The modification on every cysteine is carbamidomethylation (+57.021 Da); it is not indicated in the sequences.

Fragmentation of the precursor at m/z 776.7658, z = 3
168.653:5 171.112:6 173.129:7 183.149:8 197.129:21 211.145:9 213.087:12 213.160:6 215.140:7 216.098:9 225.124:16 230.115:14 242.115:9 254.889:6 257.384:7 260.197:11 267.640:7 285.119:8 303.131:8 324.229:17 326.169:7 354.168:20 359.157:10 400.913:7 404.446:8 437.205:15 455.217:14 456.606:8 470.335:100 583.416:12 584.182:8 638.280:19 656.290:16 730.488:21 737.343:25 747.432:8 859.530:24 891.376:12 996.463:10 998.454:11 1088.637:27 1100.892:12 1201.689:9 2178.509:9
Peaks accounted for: {"int LP-CO": 183.149, "a2": 197.129, "int LP": 211.145, "int IT": 215.140, "int TN": 216.098, "b2": 225.124, "int TQ": 230.115, "y2": 260.197, "int TNS-H2O": 285.119, "int TNS": 303.131, "int LPL": 324.229, "a3": 326.169, "b3": 354.168, "int TQE": 359.157, "b4-H2O": 437.205, "b4": 455.217, "y4": 470.335, "y5": 583.416, "b6-H2O": 638.280, "b6": 656.290, "y6": 730.488, "b7-H2O": 737.343, "y7": 859.530, "b10-H2O": 996.463, "y9": 1088.637}
Candidate peptides: {"(pyro)-QLETNSVSTALITQEFLPLLK": "99%"}
PTMs: cyclisation to pyroglutamate on the N-terminus; Bond coverage: 10 of 20

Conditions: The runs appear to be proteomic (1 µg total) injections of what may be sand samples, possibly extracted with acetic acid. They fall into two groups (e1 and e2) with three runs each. Enzymatic digestion was performed using trypsin. The experiment used HCD for fragmentation.